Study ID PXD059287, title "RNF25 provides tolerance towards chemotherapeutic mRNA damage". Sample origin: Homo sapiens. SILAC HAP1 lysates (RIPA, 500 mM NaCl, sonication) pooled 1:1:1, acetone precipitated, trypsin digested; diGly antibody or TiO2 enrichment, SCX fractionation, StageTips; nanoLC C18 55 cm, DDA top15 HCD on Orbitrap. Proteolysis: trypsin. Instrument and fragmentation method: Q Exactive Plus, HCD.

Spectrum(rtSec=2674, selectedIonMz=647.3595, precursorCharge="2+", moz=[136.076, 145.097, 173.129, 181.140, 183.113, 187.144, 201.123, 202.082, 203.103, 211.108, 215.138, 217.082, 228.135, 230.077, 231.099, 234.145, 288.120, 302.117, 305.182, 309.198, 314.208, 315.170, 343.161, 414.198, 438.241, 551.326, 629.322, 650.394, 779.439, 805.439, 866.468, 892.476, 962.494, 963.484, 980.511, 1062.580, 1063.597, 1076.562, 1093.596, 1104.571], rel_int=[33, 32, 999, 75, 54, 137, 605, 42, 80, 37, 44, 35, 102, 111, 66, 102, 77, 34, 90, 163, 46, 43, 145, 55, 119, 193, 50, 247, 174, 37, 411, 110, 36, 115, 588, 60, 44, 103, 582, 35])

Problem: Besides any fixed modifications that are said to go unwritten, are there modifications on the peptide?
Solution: Yes, list a heavy SILAC label on R11.

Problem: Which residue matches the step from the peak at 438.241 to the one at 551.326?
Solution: The peaks are 113.085 apart, matching leucine or isoleucine (L/I) with residue mass 113.084.

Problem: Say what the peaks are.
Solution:
- 181.140: y1 +R(+6.02)
- 309.198: y2 +Q
- 438.241: y3 +E
- 551.326: y4 +L
- 650.394: y5 +V
- 779.439: y6 +E
- 866.468: y7 +S
- 980.511: y8 +N
- 1093.596: y9 +L
- 201.123: b2 +TV
- 314.208: b3 +L
- 962.494: y8-H2O
- 963.484: y8-NH3
- 1076.562: y9-NH3
- 183.113: b2-H2O
- 173.129: a2
- 202.082: internal NS
- 217.082: internal SE
- 228.135: internal LN
- 315.170: internal LNS

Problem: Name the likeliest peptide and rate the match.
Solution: TVLNSEVLEQR(+6.02) (99%)

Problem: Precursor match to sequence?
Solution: The theoretical value, m/z 647.3589, yields a relative error of +1.0 ppm.

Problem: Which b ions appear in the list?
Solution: b2 and b3.